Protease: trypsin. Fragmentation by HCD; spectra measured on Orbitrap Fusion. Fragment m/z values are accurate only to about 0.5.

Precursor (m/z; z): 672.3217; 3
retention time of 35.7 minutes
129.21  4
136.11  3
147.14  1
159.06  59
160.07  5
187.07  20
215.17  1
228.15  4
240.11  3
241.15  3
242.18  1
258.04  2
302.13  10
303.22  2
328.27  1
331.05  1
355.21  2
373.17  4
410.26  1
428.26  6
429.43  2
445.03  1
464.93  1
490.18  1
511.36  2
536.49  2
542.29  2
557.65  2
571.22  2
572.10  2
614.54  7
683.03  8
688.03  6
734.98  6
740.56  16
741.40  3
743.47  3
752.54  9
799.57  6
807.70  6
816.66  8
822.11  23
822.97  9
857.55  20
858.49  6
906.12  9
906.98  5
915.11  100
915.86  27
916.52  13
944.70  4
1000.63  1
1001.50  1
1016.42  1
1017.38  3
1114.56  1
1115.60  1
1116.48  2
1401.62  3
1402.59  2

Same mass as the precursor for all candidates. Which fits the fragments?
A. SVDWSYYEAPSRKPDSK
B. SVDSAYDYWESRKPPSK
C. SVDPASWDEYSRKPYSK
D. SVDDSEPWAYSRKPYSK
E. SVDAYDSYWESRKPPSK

E
Series b and y, matched ions: 7 for A, 11 for B, 8 for C, 7 for D and 16 for E.

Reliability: 99%
Ions assigned: y1-H2O (129.21); immonium Y (136.11); immonium W (159.06); b2 (187.07); b3 (302.13); b4 (373.17); y4 (428.26); y4 M+1 (429.43); y14^3 (572.10); y11^2 (683.03); y12^2 (740.56); y7 (799.57); y13^2 (822.11); y14^2 (857.55); y15-H2O^2 (906.12); y15^2 (915.11); y9 (1114.56); y9 M+1 (1115.60)